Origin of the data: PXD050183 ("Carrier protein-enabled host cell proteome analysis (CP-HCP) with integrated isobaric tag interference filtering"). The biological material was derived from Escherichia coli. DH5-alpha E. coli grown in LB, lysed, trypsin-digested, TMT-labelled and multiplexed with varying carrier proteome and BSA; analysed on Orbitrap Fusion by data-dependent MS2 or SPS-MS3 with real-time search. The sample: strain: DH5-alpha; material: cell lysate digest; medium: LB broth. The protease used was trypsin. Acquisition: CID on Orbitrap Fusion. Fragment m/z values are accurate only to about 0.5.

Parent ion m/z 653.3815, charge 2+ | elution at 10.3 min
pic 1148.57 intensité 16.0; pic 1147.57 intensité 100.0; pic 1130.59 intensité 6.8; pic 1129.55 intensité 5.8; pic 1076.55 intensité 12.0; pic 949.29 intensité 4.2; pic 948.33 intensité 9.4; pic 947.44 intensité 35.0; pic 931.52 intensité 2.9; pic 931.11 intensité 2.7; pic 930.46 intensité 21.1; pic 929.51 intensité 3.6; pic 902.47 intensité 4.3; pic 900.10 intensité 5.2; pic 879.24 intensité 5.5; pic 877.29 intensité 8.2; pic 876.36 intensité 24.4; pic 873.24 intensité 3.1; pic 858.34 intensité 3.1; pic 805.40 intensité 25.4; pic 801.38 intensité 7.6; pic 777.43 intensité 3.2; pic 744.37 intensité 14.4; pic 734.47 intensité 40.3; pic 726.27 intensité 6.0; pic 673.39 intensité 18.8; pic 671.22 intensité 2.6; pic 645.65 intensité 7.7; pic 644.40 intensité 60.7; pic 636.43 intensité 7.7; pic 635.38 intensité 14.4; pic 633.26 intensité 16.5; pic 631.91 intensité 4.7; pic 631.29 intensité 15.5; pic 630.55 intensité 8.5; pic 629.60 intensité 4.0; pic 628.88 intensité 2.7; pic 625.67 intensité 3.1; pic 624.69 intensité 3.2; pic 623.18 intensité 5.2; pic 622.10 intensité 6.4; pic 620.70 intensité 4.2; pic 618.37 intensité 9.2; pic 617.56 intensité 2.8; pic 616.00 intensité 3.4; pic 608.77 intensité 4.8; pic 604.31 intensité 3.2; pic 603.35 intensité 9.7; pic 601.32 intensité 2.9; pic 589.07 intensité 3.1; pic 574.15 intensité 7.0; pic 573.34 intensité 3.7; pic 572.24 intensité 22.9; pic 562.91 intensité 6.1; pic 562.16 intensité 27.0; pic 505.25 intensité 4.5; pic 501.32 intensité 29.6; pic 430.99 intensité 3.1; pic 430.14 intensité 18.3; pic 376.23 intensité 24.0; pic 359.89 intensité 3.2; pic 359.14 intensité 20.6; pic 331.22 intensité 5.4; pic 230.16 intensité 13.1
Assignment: (tmt)-EAAATAGEK(tmt)
Estimated confidence: very high, 99%
Mods: a TMT 6/10/11-plex tag on the N-terminus and a TMT 6/10/11-plex tag on K9
Intensity explained: 58%
Bond coverage: 8 of 8
Source protein: RNA chaperone ProQ (proQ, P45577)
Position in protein: 123-131
Organism: Escherichia coli
Precursor neutral mass: 1304.748 Da
Order taken from the database: none
Marked peaks:
pic 1148.57 intensité 16.0 "unknown"; pic 1147.57 intensité 100.0 "unknown"; pic 1130.59 intensité 6.8 "unknown"; pic 1129.55 intensité 5.8 "unknown"; pic 1076.55 intensité 12.0 "unknown"; pic 949.29 intensité 4.2 "unknown"; pic 948.33 intensité 9.4 "y8 M+1"; pic 947.44 intensité 35.0 "y8"; pic 931.52 intensité 2.9 "unknown"; pic 931.11 intensité 2.7 "unknown"; pic 930.46 intensité 21.1 "b8"; pic 929.51 intensité 3.6 "y8-H2O"; pic 902.47 intensité 4.3 "a8"; pic 900.10 intensité 5.2 "unknown"; pic 879.24 intensité 5.5 "unknown"; pic 877.29 intensité 8.2 "y7 M+1"; pic 876.36 intensité 24.4 "y7"; pic 873.24 intensité 3.1 "unknown"; pic 858.34 intensité 3.1 "y7-H2O"; pic 805.40 intensité 25.4 "y6"; pic 801.38 intensité 7.6 "b7"; pic 777.43 intensité 3.2 "unknown"; pic 744.37 intensité 14.4 "b6"; pic 734.47 intensité 40.3 "y5"; pic 726.27 intensité 6.0 "b6-H2O"; pic 673.39 intensité 18.8 "b5"; pic 671.22 intensité 2.6 "unknown"; pic 645.65 intensité 7.7 "unknown"; pic 644.40 intensité 60.7 "prec-H2O 2+"; pic 636.43 intensité 7.7 "unknown"; pic 635.38 intensité 14.4 "unknown"; pic 633.26 intensité 16.5 "y4"; pic 631.91 intensité 4.7 "unknown"; pic 631.29 intensité 15.5 "unknown"; pic 630.55 intensité 8.5 "unknown"; pic 629.60 intensité 4.0 "unknown"; pic 628.88 intensité 2.7 "unknown"; pic 625.67 intensité 3.1 "unknown"; pic 624.69 intensité 3.2 "unknown"; pic 623.18 intensité 5.2 "unknown"; pic 622.10 intensité 6.4 "unknown"; pic 620.70 intensité 4.2 "unknown"; pic 618.37 intensité 9.2 "unknown"; pic 617.56 intensité 2.8 "unknown"; pic 616.00 intensité 3.4 "unknown"; pic 608.77 intensité 4.8 "unknown"; pic 604.31 intensité 3.2 "unknown"; pic 603.35 intensité 9.7 "unknown"; pic 601.32 intensité 2.9 "unknown"; pic 589.07 intensité 3.1 "unknown"; pic 574.15 intensité 7.0 "unknown"; pic 573.34 intensité 3.7 "b4 M+1"; pic 572.24 intensité 22.9 "b4"; pic 562.91 intensité 6.1 "unknown"; pic 562.16 intensité 27.0 "y3"; pic 505.25 intensité 4.5 "y2"; pic 501.32 intensité 29.6 "b3"; pic 430.99 intensité 3.1 "b2 M+1"; pic 430.14 intensité 18.3 "b2"; pic 376.23 intensité 24.0 "y1"; pic 359.89 intensité 3.2 "unknown"; pic 359.14 intensité 20.6 "b1"; pic 331.22 intensité 5.4 "a1"; pic 230.16 intensité 13.1 "unknown"